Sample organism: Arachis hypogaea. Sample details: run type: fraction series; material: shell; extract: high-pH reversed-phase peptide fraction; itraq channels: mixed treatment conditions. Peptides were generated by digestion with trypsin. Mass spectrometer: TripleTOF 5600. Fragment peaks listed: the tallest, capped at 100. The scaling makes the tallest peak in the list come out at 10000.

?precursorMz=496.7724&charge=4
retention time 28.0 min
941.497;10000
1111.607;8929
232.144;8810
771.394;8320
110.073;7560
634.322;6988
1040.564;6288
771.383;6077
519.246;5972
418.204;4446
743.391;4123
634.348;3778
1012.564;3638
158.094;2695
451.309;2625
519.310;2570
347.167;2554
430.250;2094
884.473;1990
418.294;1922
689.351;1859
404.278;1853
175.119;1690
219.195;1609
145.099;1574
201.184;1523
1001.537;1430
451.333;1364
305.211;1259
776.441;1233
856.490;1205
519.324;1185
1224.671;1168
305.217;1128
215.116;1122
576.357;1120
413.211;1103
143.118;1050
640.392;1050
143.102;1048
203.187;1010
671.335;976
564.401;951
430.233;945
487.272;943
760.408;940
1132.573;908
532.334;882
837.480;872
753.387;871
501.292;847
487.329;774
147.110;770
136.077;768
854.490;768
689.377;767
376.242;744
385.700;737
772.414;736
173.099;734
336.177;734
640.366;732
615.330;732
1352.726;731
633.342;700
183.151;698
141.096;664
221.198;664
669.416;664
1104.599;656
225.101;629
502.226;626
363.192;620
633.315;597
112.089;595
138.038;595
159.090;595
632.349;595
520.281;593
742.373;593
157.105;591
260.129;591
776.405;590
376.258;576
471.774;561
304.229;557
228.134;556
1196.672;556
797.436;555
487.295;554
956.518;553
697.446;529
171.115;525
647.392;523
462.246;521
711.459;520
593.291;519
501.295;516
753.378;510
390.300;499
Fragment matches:
* 175.12 = y1
* 232.14 = y2
* 347.17 = y3
* 418.20 = y4
* 519.25 = y5
* 260.13 = y5++
* 632.35 = y6
* 689.35 = y7
* 760.41 = y8
* 404.28 = b1
* 519.31 = b2
* 771.39 = b4
* 884.47 = b5
* 941.50 = b6
* 1040.56 = b7
* 1111.61 = b8
* 1224.67 = b9
* 1352.73 = b11
* 158.09 = y1-NH3
* 215.12 = y2-NH3
* 502.23 = y5-NH3
* 671.34 = y7-H2O
* 336.18 = y7-H2O++
* 742.37 = y8-H2O
* 1196.67 = y13-NH3
* 501.30 = b2-H2O
* 753.39 = b4-H2O
* 462.25 = b6-H2O++
* 228.13 = internal GVA
* 110.07 = immonium H
* 305.21 = intact tag
Peptide matches:
1) [+304.2054]-VDDHIGVAIAGLTADGR | 99%
Molecular formula: C78[13C]7H142N25[15N]O28
Theoretical neutral mass: 1983.0692 Da
Intensity explained: 52%
Cleavages seen: 15 of 16
Stretches of unproven order: D3-H4